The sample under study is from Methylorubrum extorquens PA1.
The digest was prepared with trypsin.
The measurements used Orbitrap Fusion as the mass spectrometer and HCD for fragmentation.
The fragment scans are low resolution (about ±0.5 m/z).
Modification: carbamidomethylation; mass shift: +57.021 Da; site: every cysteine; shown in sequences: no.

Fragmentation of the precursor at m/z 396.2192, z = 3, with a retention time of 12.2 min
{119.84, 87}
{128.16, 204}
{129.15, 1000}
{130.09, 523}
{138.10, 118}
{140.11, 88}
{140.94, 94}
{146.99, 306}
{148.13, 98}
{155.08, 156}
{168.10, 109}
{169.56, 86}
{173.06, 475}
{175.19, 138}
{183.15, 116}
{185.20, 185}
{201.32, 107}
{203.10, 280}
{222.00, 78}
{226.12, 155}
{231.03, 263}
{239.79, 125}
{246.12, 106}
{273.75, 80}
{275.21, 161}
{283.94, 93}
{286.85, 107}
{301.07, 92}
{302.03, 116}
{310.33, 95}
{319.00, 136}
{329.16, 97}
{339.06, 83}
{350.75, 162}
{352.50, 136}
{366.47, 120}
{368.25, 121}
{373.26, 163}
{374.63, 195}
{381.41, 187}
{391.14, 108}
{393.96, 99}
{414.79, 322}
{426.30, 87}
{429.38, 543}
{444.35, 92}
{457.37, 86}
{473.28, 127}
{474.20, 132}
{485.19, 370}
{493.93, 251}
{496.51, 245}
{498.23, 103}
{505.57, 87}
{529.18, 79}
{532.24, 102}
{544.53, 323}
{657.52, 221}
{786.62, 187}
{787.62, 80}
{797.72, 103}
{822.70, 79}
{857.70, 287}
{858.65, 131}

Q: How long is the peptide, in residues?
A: It contains 11 residues.

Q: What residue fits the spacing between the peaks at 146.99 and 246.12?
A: Observed 99.13, residue mass 99.07, matched to valine (V).

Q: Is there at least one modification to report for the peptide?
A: Modifications to report: none.

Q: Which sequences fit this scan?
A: VTEAEGRPTVK (prob. 0.99)

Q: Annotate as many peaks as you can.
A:
146.99: y1
246.12: y2
444.35: y4
301.07: y5(2+)
657.52: y6
786.62: y7
393.96: y7(2+)
857.70: y8
429.38: y8(2+)
493.93: y9(2+)
544.53: y10(2+)
129.15: y1-H2O
183.15: b2-H2O
822.70: b8-H2O
173.06: a2
787.62: y7 isotope
858.65: y8 isotope

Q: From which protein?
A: Nicotinate phosphoribosyltransferase (pncB, A0A1S1P702), residues 388 to 398.

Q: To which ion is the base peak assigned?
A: m/z 129.15 = y1-H2O; the last residue (K), charge 1+ after loss of water.

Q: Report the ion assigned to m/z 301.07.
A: The ion at m/z 301.07 is y5(2+), corresponding to the last 5 residues (RPTVK), charge 2+.

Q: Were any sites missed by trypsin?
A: No missed cleavages.